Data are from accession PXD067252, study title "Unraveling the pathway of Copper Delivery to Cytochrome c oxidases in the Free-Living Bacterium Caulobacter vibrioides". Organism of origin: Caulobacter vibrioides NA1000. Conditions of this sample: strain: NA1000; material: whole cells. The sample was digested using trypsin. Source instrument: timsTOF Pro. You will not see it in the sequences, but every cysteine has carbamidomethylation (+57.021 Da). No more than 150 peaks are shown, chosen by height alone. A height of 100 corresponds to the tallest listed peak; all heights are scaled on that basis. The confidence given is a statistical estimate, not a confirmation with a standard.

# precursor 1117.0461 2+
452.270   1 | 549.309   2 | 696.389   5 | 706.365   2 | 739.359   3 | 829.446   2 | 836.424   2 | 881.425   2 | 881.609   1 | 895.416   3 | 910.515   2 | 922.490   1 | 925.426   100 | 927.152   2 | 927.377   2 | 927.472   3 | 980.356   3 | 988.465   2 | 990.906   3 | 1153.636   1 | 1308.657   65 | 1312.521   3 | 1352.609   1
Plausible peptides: no reliable match
Neutral mass: 2232.078 Da